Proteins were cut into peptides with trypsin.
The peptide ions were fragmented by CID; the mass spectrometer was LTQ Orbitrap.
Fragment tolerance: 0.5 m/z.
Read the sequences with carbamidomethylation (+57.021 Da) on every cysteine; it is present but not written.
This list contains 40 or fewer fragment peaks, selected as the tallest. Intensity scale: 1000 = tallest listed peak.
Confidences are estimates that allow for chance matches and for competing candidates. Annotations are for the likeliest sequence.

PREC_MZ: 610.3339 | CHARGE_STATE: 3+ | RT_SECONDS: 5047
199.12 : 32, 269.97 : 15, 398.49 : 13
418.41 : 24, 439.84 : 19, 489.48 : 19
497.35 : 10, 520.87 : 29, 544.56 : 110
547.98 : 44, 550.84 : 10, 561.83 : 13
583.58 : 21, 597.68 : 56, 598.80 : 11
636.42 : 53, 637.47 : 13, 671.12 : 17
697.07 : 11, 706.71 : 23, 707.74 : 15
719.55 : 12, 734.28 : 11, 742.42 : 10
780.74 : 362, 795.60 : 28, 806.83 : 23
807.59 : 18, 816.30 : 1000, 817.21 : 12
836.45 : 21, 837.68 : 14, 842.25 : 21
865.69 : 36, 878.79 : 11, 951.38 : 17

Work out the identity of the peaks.
y4+ 418.41; y6+ 636.42; y8+ 836.45; y14++ 780.74; y14+++ 520.87; y15++ 816.30; y15+++ 544.56; y16++ 865.69; b2+ 199.12; b11++ 597.68; b13++ 706.71; b16++ 842.25; y6+ isotope 637.47

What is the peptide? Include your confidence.
VVAPERLLDEAFAAAEK - 0.99

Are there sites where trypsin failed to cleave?
Yes; the enzyme missed 1, after R6.

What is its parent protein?
enoyl-CoA hydratase (GFL91_06735, A0A8I2KHG4, Rhizobium leguminosarum), residues 179 to 195 (other genes whose proteins hold it: 1).

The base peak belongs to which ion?
That peak, m/z 816.30, is y15++: the last 15 residues (APERLLDEAFAAAEK), charge 2+.

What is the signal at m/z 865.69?
The signal at m/z 865.69 is annotated y16++: the last 16 residues (VAPERLLDEAFAAAEK), charge 2+.